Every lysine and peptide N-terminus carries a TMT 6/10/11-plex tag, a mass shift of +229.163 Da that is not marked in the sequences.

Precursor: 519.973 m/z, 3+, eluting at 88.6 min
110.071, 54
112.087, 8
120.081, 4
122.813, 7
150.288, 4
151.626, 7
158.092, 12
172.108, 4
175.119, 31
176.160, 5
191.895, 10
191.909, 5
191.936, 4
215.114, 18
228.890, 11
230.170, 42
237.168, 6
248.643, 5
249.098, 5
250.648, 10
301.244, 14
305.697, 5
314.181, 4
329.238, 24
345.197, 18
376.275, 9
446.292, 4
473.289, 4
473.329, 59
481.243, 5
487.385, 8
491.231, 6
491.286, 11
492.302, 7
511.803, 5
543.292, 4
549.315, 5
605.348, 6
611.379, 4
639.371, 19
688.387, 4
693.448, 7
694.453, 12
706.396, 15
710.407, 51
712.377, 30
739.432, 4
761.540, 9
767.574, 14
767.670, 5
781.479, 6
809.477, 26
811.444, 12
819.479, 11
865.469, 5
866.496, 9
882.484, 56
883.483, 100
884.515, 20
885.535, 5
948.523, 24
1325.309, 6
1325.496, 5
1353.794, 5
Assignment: VFETLEHPK (99%)
Bonds covered: 7 of 8
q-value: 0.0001
Observed mass: 1556.897 Da
Residues whose order the peaks leave open: F2-E3
Annotated peaks: 473.33 -> y2; 110.07 -> imm(H); 230.17 -> whole tag; 948.52 -> b6; 329.24 -> b1; 706.40 -> b4; 301.24 -> a1; 819.48 -> b5; 376.28 -> y1; 237.17 -> y2 2+; 605.35 -> b3; 305.70 -> y3 2+; 481.24 -> TLEH internal; 739.43 -> y4; 120.08 -> imm(F); 543.29 -> b7 2+; 688.39 -> b4-H2O

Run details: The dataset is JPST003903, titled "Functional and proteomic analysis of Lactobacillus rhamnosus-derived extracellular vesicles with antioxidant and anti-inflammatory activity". The biological material was derived from Lacticaseibacillus rhamnosus. The protein sample was treated with trypsin for digestion. How were the ions fragmented? By HCD.